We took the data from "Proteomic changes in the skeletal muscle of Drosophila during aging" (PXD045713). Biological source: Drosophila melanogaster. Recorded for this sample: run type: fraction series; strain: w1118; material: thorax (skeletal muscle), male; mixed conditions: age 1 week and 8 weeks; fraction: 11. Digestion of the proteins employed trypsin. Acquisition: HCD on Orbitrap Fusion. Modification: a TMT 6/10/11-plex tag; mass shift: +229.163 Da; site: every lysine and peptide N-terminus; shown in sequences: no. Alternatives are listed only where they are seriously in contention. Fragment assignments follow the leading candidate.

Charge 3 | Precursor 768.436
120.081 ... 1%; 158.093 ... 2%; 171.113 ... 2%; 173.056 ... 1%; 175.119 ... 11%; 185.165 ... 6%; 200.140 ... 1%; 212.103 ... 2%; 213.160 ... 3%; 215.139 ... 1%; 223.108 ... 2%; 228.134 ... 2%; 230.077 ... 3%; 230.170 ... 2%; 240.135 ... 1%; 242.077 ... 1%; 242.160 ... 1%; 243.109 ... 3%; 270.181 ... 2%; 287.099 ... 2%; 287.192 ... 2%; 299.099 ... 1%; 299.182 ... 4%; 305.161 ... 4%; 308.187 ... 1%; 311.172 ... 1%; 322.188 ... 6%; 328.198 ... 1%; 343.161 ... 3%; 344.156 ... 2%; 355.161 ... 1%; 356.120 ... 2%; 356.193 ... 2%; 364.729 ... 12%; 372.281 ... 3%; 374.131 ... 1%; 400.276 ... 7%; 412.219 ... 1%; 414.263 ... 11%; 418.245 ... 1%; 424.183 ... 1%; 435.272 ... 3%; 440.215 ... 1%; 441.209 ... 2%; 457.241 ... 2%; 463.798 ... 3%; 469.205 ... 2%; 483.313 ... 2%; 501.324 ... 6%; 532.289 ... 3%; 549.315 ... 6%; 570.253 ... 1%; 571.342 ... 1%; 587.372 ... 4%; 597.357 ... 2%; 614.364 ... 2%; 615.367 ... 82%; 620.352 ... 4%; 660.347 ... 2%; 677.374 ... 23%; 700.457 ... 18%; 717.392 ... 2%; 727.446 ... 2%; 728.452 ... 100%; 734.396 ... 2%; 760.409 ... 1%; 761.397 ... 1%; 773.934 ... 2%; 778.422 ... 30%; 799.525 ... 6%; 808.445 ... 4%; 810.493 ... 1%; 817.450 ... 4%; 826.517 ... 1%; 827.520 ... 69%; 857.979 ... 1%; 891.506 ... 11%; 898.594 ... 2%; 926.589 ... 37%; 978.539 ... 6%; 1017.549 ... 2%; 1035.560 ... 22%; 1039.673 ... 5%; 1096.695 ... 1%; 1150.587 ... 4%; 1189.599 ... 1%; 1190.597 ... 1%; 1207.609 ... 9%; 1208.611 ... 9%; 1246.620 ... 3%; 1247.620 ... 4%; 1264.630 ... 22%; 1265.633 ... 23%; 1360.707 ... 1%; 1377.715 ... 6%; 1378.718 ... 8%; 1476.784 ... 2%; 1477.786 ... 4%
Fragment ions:
* 175.119 = y(1)
* 322.188 = y(2)
* 435.272 = y(3)
* 549.315 = y(4)
* 620.352 = y(5)
* 677.374 = y(6)
* 778.422 = y(7)
* 891.506 = y(8)
* 978.539 = y(9)
* 1035.560 = y(10)
* 1150.587 = y(11)
* 1207.609 = y(12)
* 1264.630 = y(13)
* 1377.715 = y(14)
* 1476.784 = y(15)
* 287.192 = b(1)
* 400.276 = b(2)
* 501.324 = b(3)
* 615.367 = b(4)
* 728.452 = b(5)
* 827.520 = b(6)
* 926.589 = b(7)
* 1039.673 = b(8)
* 1096.695 = b(9)
* 158.093 = y(1)-NH3
* 305.161 = y(2)-NH3
* 418.245 = y(3)-NH3
* 532.289 = y(4)-NH3
* 660.347 = y(6)-NH3
* 760.409 = y(7)-H2O
* 761.397 = y(7)-NH3
* 1017.549 = y(10)-H2O
* 1189.599 = y(12)-H2O
* 1246.620 = y(13)-H2O
* 483.313 = b(3)-H2O
* 597.357 = b(4)-H2O
* 810.493 = b(6)-NH3
* 372.281 = a(2)
* 587.372 = a(4)
* 700.457 = a(5)
* 799.525 = a(6)
* 898.594 = a(7)
* 171.113 = internal IG
* 173.056 = internal GD
* 185.165 = internal LV-CO
* 200.140 = internal NL-CO
* 213.160 = internal LV
* 215.139 = internal IT
* 228.134 = internal NL
* 230.077 = internal GGD
* 243.109 = internal GAN
* 270.181 = internal VIG
* 287.099 = internal GGDG
* 343.161 = internal IGGD
* 344.156 = internal TGAN
* 356.193 = internal GANL
* 120.081 = F immonium
* 230.170 = intact tag
* 1190.597 = y(12)-H2O isotope
* 1208.611 = y(12) isotope
* 1247.620 = y(13)-H2O isotope
* 1265.633 = y(13) isotope
* 1378.718 = y(14) isotope
* 1477.786 = y(15) isotope
Candidates:
  GITNLVVIGGDGSLTGANLFR (confident)
Formula: C99[13C]4H172N27[15N]O31 | Bonds covered: 20 of 20 | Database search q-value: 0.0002 | Precursor neutral mass: 2302.286 Da | Order not shown by the fragments: none